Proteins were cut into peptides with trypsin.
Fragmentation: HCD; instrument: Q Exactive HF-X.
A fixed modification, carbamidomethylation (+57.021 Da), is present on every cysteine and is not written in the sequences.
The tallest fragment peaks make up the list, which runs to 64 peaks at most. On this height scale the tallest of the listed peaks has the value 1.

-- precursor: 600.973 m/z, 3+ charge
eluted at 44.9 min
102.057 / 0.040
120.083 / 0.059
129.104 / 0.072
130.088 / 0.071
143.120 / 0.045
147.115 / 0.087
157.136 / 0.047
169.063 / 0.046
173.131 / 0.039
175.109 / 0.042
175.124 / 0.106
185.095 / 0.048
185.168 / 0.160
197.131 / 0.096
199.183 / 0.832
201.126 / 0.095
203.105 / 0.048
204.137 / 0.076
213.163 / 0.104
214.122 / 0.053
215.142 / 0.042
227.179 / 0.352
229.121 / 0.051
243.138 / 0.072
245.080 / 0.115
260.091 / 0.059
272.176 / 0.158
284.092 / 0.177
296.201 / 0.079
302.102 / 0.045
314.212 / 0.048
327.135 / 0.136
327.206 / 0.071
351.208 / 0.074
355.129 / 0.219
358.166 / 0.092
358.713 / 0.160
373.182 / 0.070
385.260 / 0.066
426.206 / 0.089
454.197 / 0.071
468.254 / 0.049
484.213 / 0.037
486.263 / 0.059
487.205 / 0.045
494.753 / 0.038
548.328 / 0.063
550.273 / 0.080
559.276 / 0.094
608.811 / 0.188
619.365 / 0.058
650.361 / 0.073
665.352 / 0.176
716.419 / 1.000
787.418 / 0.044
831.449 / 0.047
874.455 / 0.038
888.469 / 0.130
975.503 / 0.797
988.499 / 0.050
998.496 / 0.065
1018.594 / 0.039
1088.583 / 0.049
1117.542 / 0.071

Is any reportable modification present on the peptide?
None.

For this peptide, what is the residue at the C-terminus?
K, lysine.

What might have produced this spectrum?
EGDAVIVENSHGLEFGK
Assignment confidence: 99%
Alternatives: none

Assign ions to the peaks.
102.057 [a1+] | 120.083 [immonium F] | 129.104 [y1-H2O+] | 130.088 [y1-NH3+] | 147.115 [y1+] | 169.063 [b2-H2O+] | 204.137 [y2+] | 284.092 [b3-H2O+] | 302.102 [b3+] | 351.208 [y3+] | 355.129 [b4-H2O+] | 454.197 [b5-H2O+] | 494.753 [y9++] | 550.273 [y10-H2O++] | 559.276 [y10++] | 608.811 [y11++] | 650.361 [y6+] | 665.352 [y12++] | 787.418 [y7+] | 874.455 [y8+] | 988.499 [y9+] | 1117.542 [y10+]